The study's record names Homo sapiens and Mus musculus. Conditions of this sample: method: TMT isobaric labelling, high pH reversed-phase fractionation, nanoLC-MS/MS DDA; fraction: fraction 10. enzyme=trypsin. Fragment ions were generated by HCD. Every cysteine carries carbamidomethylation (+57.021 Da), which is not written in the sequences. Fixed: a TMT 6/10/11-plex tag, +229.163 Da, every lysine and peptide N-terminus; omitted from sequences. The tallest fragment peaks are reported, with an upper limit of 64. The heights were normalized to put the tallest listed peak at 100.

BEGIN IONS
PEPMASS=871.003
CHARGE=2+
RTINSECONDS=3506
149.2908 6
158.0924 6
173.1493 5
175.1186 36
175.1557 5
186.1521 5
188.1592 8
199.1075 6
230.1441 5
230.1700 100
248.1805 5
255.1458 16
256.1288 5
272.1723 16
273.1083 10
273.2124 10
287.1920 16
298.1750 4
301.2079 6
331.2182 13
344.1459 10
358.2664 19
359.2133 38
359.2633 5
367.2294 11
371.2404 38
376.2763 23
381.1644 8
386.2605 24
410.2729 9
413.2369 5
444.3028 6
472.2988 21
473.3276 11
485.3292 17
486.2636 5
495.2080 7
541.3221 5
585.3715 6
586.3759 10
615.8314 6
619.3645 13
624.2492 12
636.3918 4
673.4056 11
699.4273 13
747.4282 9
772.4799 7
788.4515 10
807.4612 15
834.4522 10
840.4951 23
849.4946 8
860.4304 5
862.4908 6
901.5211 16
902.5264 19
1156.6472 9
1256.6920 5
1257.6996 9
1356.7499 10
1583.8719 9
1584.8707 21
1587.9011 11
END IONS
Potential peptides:
1. GVVTSVEPGTPTVLR (very strong)
Modified residues: only the fixed ones | Molecular formula: C74[13C]4H134N19[15N]O24 | Theoretical neutral mass: 1739.9984 Da | Bonds covered: 9 of 14 | Protein match: Nuclear receptor corepressor 2 (Ncor2, Q9WU42) | Position in protein: 1840-1854 | Protein's organism: Mus musculus | Precursor neutral mass: 1739.991 Da | Residues the ladder does not order: P8-T10, P11-L14
Fragment ions: y1-NH3 (158.0924); y1 (175.1186); cleaved tag (230.1700); int PGT (256.1288); b1 (287.1920); int PTV (298.1750); a2 (358.2664); b2 (386.2605); b3 (485.3292); y5 (585.3715); b4 (586.3759); b5 (673.4056); b6 (772.4799); y8 (840.4951); prec-NH3++ (862.4908); b7 (901.5211); b10 (1156.6472); y12 (1256.6920)